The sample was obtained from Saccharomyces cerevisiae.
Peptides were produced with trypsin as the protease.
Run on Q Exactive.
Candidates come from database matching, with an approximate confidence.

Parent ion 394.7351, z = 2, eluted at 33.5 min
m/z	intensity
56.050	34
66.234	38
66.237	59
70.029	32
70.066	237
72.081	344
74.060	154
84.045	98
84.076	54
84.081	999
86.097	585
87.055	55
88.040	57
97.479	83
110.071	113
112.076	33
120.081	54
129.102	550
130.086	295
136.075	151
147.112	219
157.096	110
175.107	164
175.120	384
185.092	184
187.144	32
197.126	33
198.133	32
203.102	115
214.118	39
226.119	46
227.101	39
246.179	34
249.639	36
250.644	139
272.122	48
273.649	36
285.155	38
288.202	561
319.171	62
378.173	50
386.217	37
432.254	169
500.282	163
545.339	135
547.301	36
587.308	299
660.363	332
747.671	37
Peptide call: KDIISGR (secure)
Modified residues: none; Chemical formula: C33H61N11O11; Calculated mass: 787.4552 Da; Mass error: +0.6 ppm; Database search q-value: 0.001; Source protein: Periodic tryptophan protein 2 (PWP2, P25635); Observed mass: 787.456 Da
Assignments: y1 = 175.120 | y3 = 319.171 | y4 = 432.254 | y5 = 545.339 | y6 = 660.363 | b2-H2O = 226.119 | b2-NH3 = 227.101 | parent-NH3(2+) = 386.217 | K-NH3 immonium = 84.081 | L/I immonium = 86.097 | D immonium = 88.040